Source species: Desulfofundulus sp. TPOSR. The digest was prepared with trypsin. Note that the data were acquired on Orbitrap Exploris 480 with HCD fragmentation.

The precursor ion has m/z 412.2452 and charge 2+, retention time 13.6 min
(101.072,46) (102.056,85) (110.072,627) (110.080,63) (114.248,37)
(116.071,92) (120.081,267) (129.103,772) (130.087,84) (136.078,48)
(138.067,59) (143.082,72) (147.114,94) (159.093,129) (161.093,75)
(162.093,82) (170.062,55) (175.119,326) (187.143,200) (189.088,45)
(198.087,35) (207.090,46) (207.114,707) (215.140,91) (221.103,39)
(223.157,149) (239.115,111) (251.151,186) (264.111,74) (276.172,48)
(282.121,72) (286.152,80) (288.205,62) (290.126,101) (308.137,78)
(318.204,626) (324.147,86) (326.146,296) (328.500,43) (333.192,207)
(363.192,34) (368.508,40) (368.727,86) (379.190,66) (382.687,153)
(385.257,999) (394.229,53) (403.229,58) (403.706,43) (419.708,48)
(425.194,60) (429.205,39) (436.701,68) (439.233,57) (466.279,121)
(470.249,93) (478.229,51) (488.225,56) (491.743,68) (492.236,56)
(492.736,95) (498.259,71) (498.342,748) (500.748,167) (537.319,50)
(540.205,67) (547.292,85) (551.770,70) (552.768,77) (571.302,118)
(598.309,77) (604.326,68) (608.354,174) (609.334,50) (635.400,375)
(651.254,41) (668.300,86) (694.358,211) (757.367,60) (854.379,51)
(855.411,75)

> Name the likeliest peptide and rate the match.
  STHLPLR	very strong, 99%

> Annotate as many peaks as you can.
110.072 is imm H; 161.093 is a2; 175.119 is y1; 189.088 is b2; 288.205 is y2; 308.137 is b3-H2O; 318.204 is y5(2+); 326.146 is b3; 368.727 is y6(2+); 385.257 is y3; 439.233 is b4; 498.342 is y4; 635.400 is y5

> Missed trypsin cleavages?
Zero.

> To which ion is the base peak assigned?
Ion: y3. m/z: 385.257. Corresponds to the last 3 residues (PLR), charge 1+.

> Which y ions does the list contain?
y1, y2, y3, y4, y5 and y6.

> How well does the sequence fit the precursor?
The calculated value is m/z 412.2429, and the resulting error is +5.7 ppm.